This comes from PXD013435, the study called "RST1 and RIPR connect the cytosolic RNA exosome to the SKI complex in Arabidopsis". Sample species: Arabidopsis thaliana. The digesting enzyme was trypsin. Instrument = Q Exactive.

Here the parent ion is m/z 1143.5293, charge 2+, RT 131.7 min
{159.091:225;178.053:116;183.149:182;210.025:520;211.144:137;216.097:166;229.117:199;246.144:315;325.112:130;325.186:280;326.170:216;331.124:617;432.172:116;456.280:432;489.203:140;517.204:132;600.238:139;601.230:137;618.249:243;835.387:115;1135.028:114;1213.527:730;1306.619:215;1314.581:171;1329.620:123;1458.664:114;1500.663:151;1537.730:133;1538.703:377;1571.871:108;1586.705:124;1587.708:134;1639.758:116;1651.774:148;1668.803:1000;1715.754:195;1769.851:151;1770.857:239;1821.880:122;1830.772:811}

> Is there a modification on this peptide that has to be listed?
No, there is none to report.

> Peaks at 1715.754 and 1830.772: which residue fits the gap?
For a gap of 115.018, the match is aspartate (D), with residue mass 115.027.

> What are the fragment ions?
1668.803 (y14), 1830.772 (b15), 331.124 (b3), 456.280 (y4), 246.144 (y2), 325.186 (PLN internal), 618.249 (b5), 1770.857 (y15 iso1), 159.091 (imm W), 326.170 (DPL internal), 229.117 (y2-NH3), 1715.754 (b14), 183.149 (PL-CO internal), 216.097 (b2), 1769.851 (y15), 1651.774 (y14-NH3), 600.238 (b5-H2O), 601.230 (b5-NH3), 211.144 (PL internal), 1587.708 (b13 iso1), 517.204 (b4), 1586.705 (b13), 1329.620 (y11), 1458.664 (y12)

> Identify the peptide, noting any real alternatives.
TNDWTPLEERNTEEDPLNI
P(correct): 0.99
Lower-ranked matches: none

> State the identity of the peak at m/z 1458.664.
You are looking at y12 at m/z 1458.664, which corresponds to the last 12 residues (EERNTEEDPLNI), charge 1+.

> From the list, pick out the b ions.
b2, b3, b4, b5, b13, b14 and b15.

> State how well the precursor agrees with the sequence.
The error is -0.3 ppm relative to the theoretical m/z of 1143.5297.